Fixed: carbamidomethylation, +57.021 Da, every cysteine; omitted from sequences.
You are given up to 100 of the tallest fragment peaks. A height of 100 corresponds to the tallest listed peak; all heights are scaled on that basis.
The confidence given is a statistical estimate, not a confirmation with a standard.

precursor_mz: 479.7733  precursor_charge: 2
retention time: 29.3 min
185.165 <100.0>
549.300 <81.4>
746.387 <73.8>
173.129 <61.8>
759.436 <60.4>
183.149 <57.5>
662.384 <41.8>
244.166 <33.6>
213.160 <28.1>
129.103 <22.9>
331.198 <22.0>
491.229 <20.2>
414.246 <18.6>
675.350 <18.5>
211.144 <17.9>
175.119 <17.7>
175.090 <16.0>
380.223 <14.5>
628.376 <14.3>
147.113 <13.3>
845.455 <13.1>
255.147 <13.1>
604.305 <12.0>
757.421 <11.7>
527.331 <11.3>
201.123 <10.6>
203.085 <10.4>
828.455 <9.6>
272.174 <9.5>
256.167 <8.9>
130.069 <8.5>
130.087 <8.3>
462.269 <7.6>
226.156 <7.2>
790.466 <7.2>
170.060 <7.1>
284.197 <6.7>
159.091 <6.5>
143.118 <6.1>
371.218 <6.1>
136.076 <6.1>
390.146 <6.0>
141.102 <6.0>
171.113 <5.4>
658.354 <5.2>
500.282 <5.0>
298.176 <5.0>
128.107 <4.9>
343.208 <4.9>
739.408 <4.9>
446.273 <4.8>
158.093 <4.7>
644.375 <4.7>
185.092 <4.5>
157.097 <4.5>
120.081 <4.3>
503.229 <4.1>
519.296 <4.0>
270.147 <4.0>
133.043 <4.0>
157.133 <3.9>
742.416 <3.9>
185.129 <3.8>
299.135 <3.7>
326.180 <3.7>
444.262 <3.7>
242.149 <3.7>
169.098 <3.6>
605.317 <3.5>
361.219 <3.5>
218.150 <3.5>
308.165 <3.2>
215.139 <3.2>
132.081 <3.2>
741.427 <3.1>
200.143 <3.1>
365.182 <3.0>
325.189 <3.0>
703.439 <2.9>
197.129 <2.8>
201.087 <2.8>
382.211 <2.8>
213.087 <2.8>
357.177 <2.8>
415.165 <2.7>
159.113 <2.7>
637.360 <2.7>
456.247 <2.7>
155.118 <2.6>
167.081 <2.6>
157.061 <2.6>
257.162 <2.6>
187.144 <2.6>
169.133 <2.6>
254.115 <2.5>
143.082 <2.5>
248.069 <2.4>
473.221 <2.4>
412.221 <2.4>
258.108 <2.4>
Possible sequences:
  IVAAICSPK (99%)
Molecular formula: C42H75N11O12S; Calculated mass: 957.5317 Da; Precursor error: +0.3 ppm; Explained intensity: 34%; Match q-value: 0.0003; Neutral mass: 957.532 Da
Fragment annotation: 147.113 y1, 244.166 y2, 331.198 y3, 491.229 y4, 675.350 y6, 746.387 y7, 845.455 y8, 213.160 b2, 284.197 b3, 129.103 y1-H2O, 130.087 y1-NH3, 226.156 y2-H2O, 473.221 y4-H2O, 365.182 y7-NH3++, 185.165 a2, 242.149 int. VAA, 256.167 int. AAI, 133.043 imm. C(cam)

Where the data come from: Experimental condition: organism: Clostridium kluyveri-dominated enrichment culture; material: cell pellet; medium: mineral medium. Proteolysis: trypsin. Spectra were acquired by HCD fragmentation; the instrument was Q Exactive.